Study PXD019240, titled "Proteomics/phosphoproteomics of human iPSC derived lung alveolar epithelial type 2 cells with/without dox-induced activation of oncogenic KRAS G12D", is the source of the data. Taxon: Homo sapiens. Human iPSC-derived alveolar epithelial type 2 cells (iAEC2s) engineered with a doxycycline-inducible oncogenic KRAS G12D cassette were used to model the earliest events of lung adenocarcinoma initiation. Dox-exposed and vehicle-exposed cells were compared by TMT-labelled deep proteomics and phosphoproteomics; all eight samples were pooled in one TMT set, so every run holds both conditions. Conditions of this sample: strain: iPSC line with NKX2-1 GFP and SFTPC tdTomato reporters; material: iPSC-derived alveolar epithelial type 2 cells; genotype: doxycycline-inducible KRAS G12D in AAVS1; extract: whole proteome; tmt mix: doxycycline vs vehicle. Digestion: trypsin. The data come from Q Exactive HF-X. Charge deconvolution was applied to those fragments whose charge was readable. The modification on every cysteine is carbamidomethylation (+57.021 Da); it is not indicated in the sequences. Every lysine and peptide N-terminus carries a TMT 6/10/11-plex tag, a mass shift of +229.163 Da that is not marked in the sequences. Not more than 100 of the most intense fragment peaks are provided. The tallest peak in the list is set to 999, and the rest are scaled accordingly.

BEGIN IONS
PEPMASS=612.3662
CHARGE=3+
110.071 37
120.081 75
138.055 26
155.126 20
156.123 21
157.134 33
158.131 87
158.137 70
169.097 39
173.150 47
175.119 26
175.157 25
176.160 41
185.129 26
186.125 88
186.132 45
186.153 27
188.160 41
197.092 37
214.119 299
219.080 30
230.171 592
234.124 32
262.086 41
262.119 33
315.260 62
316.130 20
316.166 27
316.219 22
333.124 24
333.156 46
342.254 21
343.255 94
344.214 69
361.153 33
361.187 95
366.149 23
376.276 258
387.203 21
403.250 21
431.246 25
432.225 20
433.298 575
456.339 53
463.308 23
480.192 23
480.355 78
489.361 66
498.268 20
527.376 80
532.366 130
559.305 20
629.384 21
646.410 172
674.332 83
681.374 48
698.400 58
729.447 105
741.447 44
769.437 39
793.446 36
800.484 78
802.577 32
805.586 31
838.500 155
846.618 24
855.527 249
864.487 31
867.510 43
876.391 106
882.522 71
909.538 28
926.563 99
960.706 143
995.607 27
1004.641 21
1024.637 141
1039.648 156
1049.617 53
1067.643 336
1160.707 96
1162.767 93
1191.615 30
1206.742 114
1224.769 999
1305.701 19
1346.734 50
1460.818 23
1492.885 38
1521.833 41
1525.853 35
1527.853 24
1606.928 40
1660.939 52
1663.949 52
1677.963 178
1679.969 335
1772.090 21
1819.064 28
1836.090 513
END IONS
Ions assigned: 376.276 is y1 +K, 489.361 is y2 +I, 846.618 is y3 +K, 480.355 is y4++ +L, 344.214 is b1 +N, 431.246 is b2 +S, 559.305 is b3 +Q, 674.332 is b4 +D, 876.391 is b6 +SD, 1346.734 is b8 +LK, 316.219 is a1, 403.250 is a2, 230.171 is whole tag
Top candidate: NSQDSDLKIK - 90%
Formula: C71[13C]12H142N17[15N]3O25
Theoretical neutral mass: 1834.0769 Da
Precursor error: -0.1 ppm
Share of listed intensity explained: 16%
Bond coverage: 8 of 9
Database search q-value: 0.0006
Source protein: Calcium-dependent secretion activator 2 (CADPS2, Q86UW7)
Organism: Homo sapiens
Measured neutral mass: 1834.077 Da